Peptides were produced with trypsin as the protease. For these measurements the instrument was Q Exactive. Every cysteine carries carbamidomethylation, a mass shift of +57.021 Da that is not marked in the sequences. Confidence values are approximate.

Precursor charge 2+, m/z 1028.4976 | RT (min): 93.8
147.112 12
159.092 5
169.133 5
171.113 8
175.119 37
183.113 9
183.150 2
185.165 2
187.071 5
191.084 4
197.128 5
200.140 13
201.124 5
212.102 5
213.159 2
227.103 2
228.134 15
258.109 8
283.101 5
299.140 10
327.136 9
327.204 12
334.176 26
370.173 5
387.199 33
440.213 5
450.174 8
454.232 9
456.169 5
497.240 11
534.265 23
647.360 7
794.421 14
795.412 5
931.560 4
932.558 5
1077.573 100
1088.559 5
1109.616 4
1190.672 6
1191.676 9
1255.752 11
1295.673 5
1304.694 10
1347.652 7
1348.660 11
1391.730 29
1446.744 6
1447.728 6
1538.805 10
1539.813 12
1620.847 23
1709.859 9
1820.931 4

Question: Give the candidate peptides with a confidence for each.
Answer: SMQGNFSNLPSVFLFPDR, 99%

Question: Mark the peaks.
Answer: 175.119 -> y1, 191.084 -> a2, 200.140 -> internal-NL-CO, 228.134 -> internal-NL, 334.176 -> internal-SVF, 370.173 -> y3-NH3, 387.199 -> y3, 534.265 -> y4, 647.360 -> y5, 794.421 -> y6, 1077.573 -> y9, 1190.672 -> y10, 1304.694 -> y11, 1391.730 -> y12, 1538.805 -> y13, 1539.813 -> y13 iso1, 1709.859 -> y15

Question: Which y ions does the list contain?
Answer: y1, y3, y4, y5, y6, y9, y10, y11, y12, y13 and y15.

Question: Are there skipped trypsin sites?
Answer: It has none.

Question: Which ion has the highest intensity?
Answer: That peak, m/z 1077.573, is y9: the last 9 residues (PSVFLFPDR), charge 1+.